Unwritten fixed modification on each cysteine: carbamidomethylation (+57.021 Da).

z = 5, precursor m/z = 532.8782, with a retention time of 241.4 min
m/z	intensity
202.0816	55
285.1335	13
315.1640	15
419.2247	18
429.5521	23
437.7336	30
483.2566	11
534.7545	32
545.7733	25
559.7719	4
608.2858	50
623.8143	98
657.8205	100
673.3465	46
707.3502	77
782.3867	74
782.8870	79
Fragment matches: 202.0816 b2, 315.1640 b3, 437.7336 y6++, 483.2566 b5, 545.7733 y8++, 623.8143 y10++, 673.3465 y11++, 782.3867 y13++, 782.8870 y13++ M+1
Suggested sequence: SNIPALVMSAISMVGVTDHYDRRK
Chance of being right: 0.45
Also possible: SNIPAIVMSAISMVGVTDHYDRRK (0.45)
These differ only by I and L, which have the same mass.
Precursor neutral mass: 2659.355 Da

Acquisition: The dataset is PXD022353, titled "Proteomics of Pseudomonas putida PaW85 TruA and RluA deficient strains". Species sampled: Pseudomonas putida KT2440. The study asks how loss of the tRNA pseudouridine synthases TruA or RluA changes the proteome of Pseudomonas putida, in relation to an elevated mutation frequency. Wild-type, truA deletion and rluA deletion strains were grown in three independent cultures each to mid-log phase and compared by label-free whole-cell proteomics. Conditions of this sample: strain: PaW85 (KT2440 isogenic); material: whole cells; genotype: rluA deletion; medium: M9 glucose + casamino acids; time: mid-log phase. Proteolysis: trypsin. Instrument: LTQ Orbitrap XL.